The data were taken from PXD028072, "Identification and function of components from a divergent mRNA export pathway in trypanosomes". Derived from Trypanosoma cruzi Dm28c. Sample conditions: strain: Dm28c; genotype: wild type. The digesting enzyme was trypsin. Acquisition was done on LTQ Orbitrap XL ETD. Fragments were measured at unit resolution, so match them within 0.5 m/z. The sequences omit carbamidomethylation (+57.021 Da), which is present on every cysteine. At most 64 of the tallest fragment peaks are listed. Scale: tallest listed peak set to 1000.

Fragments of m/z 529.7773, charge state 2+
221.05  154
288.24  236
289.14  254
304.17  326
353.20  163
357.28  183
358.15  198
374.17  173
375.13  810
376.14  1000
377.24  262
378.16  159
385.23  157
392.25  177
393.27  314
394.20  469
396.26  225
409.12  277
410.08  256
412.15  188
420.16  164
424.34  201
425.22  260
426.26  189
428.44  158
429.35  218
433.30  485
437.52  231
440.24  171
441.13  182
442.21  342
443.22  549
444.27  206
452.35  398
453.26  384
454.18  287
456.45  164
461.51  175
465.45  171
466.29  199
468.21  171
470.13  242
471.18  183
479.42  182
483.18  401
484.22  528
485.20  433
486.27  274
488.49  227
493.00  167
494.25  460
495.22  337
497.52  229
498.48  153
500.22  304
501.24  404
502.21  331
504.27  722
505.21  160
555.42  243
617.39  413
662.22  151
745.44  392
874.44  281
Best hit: ALEQLAEER
Assignment confidence: very high
Elemental formula: C44H75N13O17; Calculated mass: 1057.5404 Da; Explained intensity: 22%; Bonds covered: 7 of 8; Order not fixed by the main ion series: E8-R9
Identified fragments: y_2 = 304.17, b_4-17 = 425.22, y_3 = 433.30, b_4 = 442.21, y_8^2+ = 494.25, y_4 = 504.27, y_4 iso1 = 505.21, b_5 = 555.42, y_5 = 617.39, y_6 = 745.44, y_7 = 874.44